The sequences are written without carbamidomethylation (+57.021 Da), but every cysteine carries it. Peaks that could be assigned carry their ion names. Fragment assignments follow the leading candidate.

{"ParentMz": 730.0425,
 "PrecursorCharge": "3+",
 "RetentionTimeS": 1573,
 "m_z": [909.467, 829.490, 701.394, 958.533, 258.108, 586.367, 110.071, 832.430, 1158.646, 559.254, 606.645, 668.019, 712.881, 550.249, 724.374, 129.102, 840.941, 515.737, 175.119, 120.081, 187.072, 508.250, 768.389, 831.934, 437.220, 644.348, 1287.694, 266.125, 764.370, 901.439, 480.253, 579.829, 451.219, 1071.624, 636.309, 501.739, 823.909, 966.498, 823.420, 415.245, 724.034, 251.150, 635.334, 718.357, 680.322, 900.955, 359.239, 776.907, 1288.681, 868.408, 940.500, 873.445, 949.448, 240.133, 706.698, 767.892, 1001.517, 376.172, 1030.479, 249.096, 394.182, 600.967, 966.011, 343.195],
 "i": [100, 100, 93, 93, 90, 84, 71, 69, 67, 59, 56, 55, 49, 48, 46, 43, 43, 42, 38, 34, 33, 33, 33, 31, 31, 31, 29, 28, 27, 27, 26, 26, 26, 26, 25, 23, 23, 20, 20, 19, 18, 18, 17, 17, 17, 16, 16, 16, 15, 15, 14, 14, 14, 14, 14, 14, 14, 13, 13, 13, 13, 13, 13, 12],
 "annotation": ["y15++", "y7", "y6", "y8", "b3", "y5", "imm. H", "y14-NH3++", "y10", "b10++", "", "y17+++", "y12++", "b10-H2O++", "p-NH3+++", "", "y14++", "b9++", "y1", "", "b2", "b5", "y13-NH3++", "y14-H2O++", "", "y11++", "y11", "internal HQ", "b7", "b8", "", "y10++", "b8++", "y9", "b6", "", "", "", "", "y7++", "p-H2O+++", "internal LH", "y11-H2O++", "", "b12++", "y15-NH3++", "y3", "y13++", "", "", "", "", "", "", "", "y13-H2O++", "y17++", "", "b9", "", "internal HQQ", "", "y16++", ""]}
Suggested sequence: ADALHQQHESLEKDNLALR (firm, 99%)
Mods: none; Monoisotopic mass: 2187.1032 Da; Precursor mass error: +1.1 ppm; Share of listed intensity explained: 79%; Cleavages seen: 15 of 18; Residues whose order the peaks leave open: A1-D2, N15-L16, A17-L18

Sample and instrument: Sample conditions: run type: standard. The technique used to fragment the peptides was HCD. These are synthetic peptides, not a digest.